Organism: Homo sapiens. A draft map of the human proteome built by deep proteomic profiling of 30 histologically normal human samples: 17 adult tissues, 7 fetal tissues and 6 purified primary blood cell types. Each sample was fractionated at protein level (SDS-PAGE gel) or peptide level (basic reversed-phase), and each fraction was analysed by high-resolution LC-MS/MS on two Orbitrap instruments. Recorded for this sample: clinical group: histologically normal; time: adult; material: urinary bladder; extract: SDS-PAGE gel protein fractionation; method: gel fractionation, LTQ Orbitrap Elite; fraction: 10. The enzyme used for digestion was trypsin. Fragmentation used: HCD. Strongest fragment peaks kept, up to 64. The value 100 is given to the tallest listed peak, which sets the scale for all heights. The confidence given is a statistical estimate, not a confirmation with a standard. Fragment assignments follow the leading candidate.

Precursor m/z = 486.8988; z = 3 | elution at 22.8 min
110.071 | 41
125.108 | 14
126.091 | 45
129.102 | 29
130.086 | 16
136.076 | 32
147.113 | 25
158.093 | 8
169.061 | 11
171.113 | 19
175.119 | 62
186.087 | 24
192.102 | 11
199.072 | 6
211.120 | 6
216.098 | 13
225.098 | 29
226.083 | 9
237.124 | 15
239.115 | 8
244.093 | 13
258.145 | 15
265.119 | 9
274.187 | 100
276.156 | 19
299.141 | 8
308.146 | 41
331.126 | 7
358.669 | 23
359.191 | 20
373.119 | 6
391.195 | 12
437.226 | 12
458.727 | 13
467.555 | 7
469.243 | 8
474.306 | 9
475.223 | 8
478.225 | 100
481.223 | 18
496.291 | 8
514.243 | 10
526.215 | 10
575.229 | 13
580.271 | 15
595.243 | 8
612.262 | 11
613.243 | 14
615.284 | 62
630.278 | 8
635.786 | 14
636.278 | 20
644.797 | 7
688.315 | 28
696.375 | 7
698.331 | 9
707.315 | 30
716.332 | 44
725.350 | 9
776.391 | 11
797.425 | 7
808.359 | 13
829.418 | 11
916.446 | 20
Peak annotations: y1 at 175.12, y3 at 391.20, y4 at 478.23, y5 at 615.28, y5^2 at 308.15, y6 at 716.33, y6^2 at 358.67, y7 at 829.42, y8 at 916.45, y8^2 at 458.73, y10^2 at 580.27, y11^2 at 644.80, b1 at 171.11, b5 at 630.28, y1-NH3 at 158.09, y5-H2O^2 at 299.14, y9-H2O^2 at 514.24, y11-H2O^2 at 635.79, y11-NH3^2 at 636.28, b4-NH3 at 526.22, b5-H2O at 612.26, b5-NH3 at 613.24, b6-H2O at 725.35, p-NH3^3 at 481.22, internal TH-CO at 211.12, internal EN-CO at 216.10, internal HS at 225.10, internal EN-H2O at 226.08, internal TH at 239.12, internal EN at 244.09, internal NES at 331.13, Imm-H at 110.07
Leading candidate: [Acetyl]-KENESLTHSTDR, secure, 99%
Modified residues: acetylation on the N-terminus | Elemental formula: C58H95N19O25 | Calculated mass: 1457.6746 Da | Explained intensity: 54% | Backbone bonds with an ion: 9 of 11 | Source protein: Palladin (PALLD, Q8WX93) | Position in protein: 1269-1280